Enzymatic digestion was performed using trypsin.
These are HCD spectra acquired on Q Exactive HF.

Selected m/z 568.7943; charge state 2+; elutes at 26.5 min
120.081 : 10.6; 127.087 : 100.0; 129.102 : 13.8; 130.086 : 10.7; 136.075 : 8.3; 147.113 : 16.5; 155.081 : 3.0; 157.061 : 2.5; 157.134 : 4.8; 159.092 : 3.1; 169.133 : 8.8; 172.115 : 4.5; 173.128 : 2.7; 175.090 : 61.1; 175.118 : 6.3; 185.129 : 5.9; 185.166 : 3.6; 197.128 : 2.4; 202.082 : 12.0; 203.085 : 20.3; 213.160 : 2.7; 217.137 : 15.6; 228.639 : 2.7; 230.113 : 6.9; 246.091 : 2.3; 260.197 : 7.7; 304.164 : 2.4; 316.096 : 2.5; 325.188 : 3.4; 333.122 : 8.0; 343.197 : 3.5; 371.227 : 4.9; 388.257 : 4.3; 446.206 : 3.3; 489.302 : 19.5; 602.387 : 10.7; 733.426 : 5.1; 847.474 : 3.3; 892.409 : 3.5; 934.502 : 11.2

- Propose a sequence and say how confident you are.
  AMSNMITQIK
Estimated confidence: almost certain, 99%

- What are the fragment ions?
  147.113 y(1), 260.197 y(2), 388.257 y(3), 489.302 y(4), 602.387 y(5), 733.426 y(6), 847.474 y(7), 934.502 y(8), 203.085 b(2), 129.102 y(1)-H2O, 130.086 y(1)-NH3, 371.227 y(3)-NH3, 175.090 a(2), 202.082 internal SN, 230.113 internal TQ, 246.091 internal NM, 325.188 internal ITQ-H2O, 333.122 internal MSN, 343.197 internal ITQ, 446.206 internal SNMI

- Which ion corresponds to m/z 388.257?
  m/z 388.257: y(3), the last 3 residues (QIK), charge 1+.

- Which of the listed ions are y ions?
  y1, y2, y3, y4, y5, y6, y7 and y8.